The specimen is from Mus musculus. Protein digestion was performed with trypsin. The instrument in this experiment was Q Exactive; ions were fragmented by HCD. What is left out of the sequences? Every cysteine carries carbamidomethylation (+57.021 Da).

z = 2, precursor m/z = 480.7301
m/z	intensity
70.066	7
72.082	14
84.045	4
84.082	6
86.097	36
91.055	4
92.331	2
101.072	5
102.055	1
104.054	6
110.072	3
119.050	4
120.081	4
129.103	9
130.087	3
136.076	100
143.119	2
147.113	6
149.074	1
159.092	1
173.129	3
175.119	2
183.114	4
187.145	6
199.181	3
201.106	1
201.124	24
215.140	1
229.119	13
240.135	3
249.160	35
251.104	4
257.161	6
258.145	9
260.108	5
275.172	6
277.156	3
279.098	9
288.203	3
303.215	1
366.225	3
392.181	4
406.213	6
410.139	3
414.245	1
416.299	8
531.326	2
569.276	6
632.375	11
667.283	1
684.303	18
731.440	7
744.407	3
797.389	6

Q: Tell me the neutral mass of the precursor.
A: Evaluating 2 × (m/z − 1.00728) gives 959.446 Da.

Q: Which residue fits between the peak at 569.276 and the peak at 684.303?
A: Spacing 115.027 -> aspartate (D), residue mass 115.027.

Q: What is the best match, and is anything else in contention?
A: {"YLDYMQK": "99%"}

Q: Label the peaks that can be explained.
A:
m/z 84.05: Imm-Q-NH3
m/z 84.08: Imm-K-NH3
m/z 86.10: Imm-L/I
m/z 101.07: Imm-Q
m/z 104.05: Imm-M
m/z 129.10: y1-H2O
m/z 130.09: y1-NH3
m/z 136.08: Imm-Y
m/z 147.11: y1
m/z 201.12: LD-CO internal
m/z 229.12: LD internal
m/z 249.16: a2
m/z 251.10: DY-CO internal
m/z 257.16: y2-H2O
m/z 258.15: y2-NH3
m/z 260.11: MQ internal
m/z 275.17: y2
m/z 277.16: b2
m/z 279.10: DY internal
m/z 392.18: b3
m/z 406.21: y3
m/z 410.14: DYM internal
m/z 569.28: y4
m/z 667.28: y5-NH3
m/z 684.30: y5
m/z 797.39: y6

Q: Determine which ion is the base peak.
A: The signal at m/z 136.076 corresponds to Imm-Y, namely the immonium ion of tyrosine.

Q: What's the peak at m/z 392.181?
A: m/z 392.181 is labelled b3, which refers to the first 3 residues (YLD), charge 1+.